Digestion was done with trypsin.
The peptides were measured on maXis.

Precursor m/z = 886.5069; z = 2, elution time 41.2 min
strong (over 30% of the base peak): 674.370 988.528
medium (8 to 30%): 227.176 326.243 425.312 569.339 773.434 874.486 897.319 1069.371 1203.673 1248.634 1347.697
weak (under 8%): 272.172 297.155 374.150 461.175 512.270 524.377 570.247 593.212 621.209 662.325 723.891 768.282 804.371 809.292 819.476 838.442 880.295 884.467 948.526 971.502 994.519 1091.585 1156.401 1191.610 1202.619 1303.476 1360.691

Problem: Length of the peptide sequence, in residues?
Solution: The peptide is 17 residues long.

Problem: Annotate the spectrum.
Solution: 227.176: b2, 272.172: y2, 326.243: b3, 425.312: b4, 524.377: b5, 569.339: y5, 723.891: y14²⁺, 819.476: y7, 948.526: y8, 1191.610: y11, 1203.673: b12, 1248.634: y12, 1347.697: y13

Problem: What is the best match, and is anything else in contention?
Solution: LIVVVGGADEHLPSLPR (very high)

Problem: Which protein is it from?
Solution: Long chain acyl-CoA synthetase 7, peroxisomal (LACS7, Q8LKS5), residues 216 to 232; number of other genes with the same peptide: 3.

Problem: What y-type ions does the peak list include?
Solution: y2, y5, y7, y8, y11, y12, y13 and y14.

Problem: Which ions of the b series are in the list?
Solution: b2, b3, b4, b5 and b12.

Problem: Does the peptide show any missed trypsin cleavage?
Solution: None were missed.